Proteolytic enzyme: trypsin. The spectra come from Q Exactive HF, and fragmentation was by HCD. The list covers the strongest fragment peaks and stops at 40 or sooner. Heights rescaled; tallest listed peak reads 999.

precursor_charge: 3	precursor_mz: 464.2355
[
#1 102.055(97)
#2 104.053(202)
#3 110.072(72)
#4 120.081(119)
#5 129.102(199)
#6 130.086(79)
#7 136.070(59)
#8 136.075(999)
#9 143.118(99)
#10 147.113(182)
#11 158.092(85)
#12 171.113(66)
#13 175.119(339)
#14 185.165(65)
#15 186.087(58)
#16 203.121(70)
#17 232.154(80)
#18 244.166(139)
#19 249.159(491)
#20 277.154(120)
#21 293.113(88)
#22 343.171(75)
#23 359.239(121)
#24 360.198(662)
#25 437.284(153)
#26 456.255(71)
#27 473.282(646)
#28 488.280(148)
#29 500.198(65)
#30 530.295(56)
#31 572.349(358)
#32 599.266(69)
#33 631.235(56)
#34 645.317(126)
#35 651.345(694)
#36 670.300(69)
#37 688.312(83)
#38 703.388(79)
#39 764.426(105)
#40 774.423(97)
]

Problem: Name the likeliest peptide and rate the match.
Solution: VASETEAMVLGQR - high

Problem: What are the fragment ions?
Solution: 102.055: imm. E | 104.053: imm. M | 143.118: a2+ | 158.092: y1-NH3+ | 171.113: b2+ | 175.119: y1+ | 186.087: int GQ | 343.171: y3-NH3+ | 360.198: y3+ | 456.255: y4-NH3+ | 473.282: y4+ | 572.349: y5+ | 599.266: b6-H2O+ | 670.300: b7-H2O+ | 688.312: b7+ | 703.388: y6+ | 774.423: y7+
Likely interfering peptide: YLYEIAR/2 at m/z 464.25, with 277.154: b2+ | 359.239: y3+ | 488.280: y4+ | 651.345: y5+ | 764.426: y6+